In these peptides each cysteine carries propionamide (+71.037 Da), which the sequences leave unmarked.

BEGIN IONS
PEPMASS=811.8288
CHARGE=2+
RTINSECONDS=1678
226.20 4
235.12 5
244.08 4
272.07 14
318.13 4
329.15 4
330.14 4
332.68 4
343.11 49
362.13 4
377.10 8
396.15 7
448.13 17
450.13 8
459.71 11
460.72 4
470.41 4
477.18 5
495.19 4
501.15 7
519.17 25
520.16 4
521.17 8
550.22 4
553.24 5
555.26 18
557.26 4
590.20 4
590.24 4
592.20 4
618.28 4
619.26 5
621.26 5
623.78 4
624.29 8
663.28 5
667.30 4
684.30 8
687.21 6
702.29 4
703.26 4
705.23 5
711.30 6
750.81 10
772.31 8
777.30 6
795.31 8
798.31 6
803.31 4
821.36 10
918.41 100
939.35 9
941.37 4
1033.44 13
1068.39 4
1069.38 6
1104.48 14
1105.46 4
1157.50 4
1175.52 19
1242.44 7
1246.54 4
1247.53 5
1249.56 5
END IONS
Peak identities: 555.26: y4, 684.30: y5 +E, 821.36: y6 +H, 918.41: y7 +P, 459.71: y7++, 1033.44: y8 +D, 1104.48: y9 +A, 1175.52: y10 +A, 1246.54: y11 +A, 623.78: y11++, 377.10: b2 +(fo)-CC, 448.13: b3 +A, 519.17: b4 +A, 590.20: b5 +A, 705.23: b6 +D, 939.35: b8 +PH, 1068.39: b9 +E, 1242.44: b10 +C, 703.26: b11++ +Y, 1157.50: y10-H2O, 702.29: y12-NH3++, 501.15: b4-H2O, 687.21: b6-H2O, 803.31: precursor-NH3++, 235.12: int PH, 772.31: int PHECYA, 1247.53: y11 iso1
Candidate peptides: {"(fo)-CCAAADPHECYAK": 0.90}
Molecular formula: C66H99N19O23S3 | Calculated monoisotopic mass: 1621.6323 Da | Intensity explained: 58% | Bonds covered: 10 of 12 | From protein: Albumin (ALB, P02768) | Taxon: Homo sapiens | Observed mass: 1621.643 Da | Residues the ladder does not order: C1-C2, A12-K13

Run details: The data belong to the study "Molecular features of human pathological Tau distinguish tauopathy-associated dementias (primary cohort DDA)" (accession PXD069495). Sampled organism(s): Homo sapiens. Digestion protease: trypsin. Note that the instrument was timsTOF Pro.